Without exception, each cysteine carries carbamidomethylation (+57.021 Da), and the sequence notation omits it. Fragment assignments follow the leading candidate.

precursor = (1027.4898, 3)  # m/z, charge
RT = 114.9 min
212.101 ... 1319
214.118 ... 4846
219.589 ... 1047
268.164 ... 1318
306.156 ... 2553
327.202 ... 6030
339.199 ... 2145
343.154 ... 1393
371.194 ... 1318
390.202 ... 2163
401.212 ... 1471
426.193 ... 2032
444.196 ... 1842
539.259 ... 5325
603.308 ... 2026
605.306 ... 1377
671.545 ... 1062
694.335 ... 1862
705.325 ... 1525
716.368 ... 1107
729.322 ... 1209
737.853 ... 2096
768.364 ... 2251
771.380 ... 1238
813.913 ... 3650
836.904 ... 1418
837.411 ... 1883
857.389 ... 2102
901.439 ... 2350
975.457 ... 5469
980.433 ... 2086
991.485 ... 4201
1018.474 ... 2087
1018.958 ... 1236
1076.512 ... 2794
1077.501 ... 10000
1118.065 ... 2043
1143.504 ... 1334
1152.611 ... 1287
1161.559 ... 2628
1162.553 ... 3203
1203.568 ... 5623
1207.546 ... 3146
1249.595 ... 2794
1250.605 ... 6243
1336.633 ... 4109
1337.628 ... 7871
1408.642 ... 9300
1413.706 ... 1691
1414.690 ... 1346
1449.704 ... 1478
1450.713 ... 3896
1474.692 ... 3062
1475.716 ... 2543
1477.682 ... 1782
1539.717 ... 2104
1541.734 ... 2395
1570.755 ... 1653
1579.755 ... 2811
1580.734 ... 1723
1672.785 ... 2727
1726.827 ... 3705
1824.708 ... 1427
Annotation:
401.212 → y3 +PER
768.364 → y6 +YGF
980.433 → y8 +PD
1077.501 → y9 +P
539.259 → y9²⁺
1408.642 → y12 +PSF
1539.717 → y13 +M
975.457 → y26³⁺
605.306 → b5
991.485 → b9
1203.568 → b11 +PD
1413.706 → b13 +PL
1541.734 → b14 +Q
771.380 → b14²⁺
1672.785 → b15 +M
836.904 → b15²⁺
1207.546 → y10-NH3
837.411 → b15²⁺ 13C
Candidate: RYLGDASVEPDPLQMPSFPPDYGFPER (confidence 0.90)
Formula: C140H202N34O43S
Monoisotopic mass: 3079.4386 Da
Matched intensity: 37%
Cleavages seen: 11 of 26
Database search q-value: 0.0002

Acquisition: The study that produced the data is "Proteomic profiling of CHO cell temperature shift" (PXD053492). Material from Cricetulus griseus was analysed. The sample: strain: CHO-K1 (monoclonal antibody producing); material: cells; medium: SFM-II; treatment: temperature shift to 31 °C. The peptides come from proteins digested with trypsin. Measured on Orbitrap Eclipse (HCD).